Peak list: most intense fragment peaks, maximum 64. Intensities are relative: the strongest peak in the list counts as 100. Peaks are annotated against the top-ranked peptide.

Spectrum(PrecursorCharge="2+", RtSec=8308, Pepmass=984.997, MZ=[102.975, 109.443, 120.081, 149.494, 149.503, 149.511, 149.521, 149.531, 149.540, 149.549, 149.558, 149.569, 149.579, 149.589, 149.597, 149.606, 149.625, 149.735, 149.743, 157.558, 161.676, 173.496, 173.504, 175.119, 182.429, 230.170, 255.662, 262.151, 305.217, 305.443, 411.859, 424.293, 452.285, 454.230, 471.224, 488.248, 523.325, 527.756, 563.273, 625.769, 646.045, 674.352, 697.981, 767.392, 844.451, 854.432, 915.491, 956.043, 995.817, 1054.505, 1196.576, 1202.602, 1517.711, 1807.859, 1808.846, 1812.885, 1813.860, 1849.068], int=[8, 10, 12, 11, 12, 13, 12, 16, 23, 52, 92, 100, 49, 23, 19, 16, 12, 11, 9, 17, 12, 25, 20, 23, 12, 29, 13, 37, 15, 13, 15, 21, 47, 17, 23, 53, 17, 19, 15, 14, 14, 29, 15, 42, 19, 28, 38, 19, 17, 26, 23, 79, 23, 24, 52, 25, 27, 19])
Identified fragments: 175.119 [y1 +R], 262.151 [y2 +S], 488.248 [y4 +PE], 674.352 [y6 +SV], 844.451 [y8 +AV], 915.491 [y9 +A], 1202.602 [y12 +SAE], 1517.711 [y15 +AED], 452.285 [b1 +(+304.21)-F], 523.325 [b2 +A], 767.392 [b4 +ED], 854.432 [b5 +S], 1054.505 [b7 +AE], 1196.576 [b9 +AA], 471.224 [y4-NH3], 424.293 [a1], 120.081 [imm F], 305.217 [whole tag]
Peptide call: (+304.21)-FAEDSAEAAVSVPESR
P(correct): 99%
Elemental formula: C78[13C]7H134N20[15N]2O31
Monoisotopic mass: 1967.9761 Da
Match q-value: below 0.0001
Neutral mass: 1967.979 Da
Residues whose order the peaks leave open: E3-D4, A6-E7, S11-V12, P13-E14

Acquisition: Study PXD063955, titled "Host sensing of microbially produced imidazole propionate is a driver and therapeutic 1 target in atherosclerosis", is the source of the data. The biological source of the sample is Mus musculus. The study tests whether the microbial metabolite imidazole propionate (ImP) drives atherosclerosis through the imidazoline-1 receptor in myeloid cells. Mouse bone marrow-derived macrophages and embryonic fibroblasts were treated in vitro with or without ImP (10 µM), with or without the receptor antagonist AGN192403, for 3 h, then analysed by proteomics and phosphoproteomics. The protease here was trypsin. Recorded with HCD fragmentation (instrument: Orbitrap Fusion).